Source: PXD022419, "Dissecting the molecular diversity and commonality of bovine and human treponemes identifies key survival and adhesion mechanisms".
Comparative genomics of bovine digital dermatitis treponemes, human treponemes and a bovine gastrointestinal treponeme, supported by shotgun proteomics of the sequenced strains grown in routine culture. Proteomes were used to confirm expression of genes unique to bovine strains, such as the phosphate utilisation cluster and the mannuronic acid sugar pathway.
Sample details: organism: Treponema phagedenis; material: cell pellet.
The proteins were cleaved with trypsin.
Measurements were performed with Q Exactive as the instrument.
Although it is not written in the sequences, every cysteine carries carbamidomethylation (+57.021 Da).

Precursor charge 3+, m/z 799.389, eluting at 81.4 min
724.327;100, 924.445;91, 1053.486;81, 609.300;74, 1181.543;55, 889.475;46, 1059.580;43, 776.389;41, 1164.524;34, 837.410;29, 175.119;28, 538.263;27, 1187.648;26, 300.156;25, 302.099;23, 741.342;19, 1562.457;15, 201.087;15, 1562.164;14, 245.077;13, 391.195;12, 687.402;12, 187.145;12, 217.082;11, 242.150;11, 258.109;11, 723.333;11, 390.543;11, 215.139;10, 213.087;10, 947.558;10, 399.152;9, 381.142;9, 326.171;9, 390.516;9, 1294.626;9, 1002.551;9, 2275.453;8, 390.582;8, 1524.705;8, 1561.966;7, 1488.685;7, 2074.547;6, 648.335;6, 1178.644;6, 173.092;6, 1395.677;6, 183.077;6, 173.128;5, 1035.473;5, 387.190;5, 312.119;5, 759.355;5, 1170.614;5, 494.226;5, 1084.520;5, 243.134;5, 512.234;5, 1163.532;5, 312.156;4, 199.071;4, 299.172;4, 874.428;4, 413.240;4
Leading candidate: EAESLQTIETLQESIDAFTDR
P(correct): 0.99
PTMs: none
Bonds covered: 13 of 20
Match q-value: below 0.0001
Protein match: Nuclease SbcCD subunit C (sbcC, A0AAE6M7S3)
Residues: 396-416
Order taken from the database: E1-A2, E3-T7, I8-E9, T19-D20
Fragment annotation: 724.327 = y6; 924.445 = y8; 1053.486 = y9; 609.300 = y5; 1181.543 = y10; 1164.524 = y10-17; 837.410 = y7; 175.119 = y1; 538.263 = y4; 300.156 = IDA internal; 741.342 = b7-18; 201.087 = b2; 391.195 = y3; 187.145 = TI-28 internal; 217.082 = ES internal; 242.150 = LQ internal; 258.109 = QE internal; 215.139 = TI internal; 399.152 = b4-18; 1294.626 = y11; 173.092 = a2; 1395.677 = y12; 183.077 = b2-18; 1035.473 = y9-18; 387.190 = SIDA internal; 312.119 = b3-18; 759.355 = b7; 1084.520 = b10-18; 243.134 = IE internal; 512.234 = b5-18; 1163.532 = y10-18; 199.071 = ES-18 internal
Probable second peptide in the scan: DEGISFDPEETGSSFLENALIK (3+), giving 245.077 = b2; 302.099 = b3; 687.402 = y6; 947.558 = y8; 1178.644 = y11